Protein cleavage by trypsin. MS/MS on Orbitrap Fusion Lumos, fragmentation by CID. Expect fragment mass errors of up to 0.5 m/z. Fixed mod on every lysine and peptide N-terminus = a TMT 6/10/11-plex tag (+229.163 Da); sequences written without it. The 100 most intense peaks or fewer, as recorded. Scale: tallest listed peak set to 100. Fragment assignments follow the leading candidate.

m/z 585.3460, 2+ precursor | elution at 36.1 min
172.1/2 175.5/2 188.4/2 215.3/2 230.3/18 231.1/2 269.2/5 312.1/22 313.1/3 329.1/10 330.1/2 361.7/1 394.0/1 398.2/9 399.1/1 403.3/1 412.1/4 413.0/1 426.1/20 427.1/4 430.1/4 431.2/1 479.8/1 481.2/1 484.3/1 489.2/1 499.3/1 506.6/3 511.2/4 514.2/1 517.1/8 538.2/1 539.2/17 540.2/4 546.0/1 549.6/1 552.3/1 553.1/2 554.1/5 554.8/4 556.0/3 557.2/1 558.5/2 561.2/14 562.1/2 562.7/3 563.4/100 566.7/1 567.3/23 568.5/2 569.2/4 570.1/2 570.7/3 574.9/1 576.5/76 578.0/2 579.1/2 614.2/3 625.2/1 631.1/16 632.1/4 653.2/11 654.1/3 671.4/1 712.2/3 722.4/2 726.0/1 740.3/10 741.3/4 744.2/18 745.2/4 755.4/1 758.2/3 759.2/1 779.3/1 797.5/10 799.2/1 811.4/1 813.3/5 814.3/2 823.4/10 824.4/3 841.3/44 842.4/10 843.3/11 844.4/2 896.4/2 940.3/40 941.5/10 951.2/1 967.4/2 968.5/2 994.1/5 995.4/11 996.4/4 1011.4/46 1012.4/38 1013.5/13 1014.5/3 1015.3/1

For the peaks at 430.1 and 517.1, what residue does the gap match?
The spacing of 87.0 matches serine (S), whose residue mass is 87.0.

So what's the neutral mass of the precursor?
Applying (m/z − 1.00728) × 2 yields 1168.677 Da.

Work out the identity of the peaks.
329.1 = y3; 430.1 = y4; 517.1 = y5; 631.1 = y6; 744.2 = y7; 843.3 = y8; 426.1 = b2; 539.2 = b3; 653.2 = b4; 740.3 = b5; 841.3 = b6; 995.4 = b8; 412.1 = y4-H2O; 614.2 = y6-NH3; 722.4 = b5-H2O; 823.4 = b6-H2O; 398.2 = a2; 511.2 = a3; 813.3 = a6; 967.4 = a8; 576.5 = p-H2O 2+; 427.1 = b2 isotope; 431.2 = y4 isotope; 540.2 = b3 isotope; 632.1 = y6 isotope; 654.1 = b4 isotope; 741.3 = b5 isotope; 745.2 = y7 isotope; 842.4 = b6 isotope; 844.4 = y8 isotope; 996.4 = b8 isotope

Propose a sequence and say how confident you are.
PVINSTPGR
Probability correct: 99%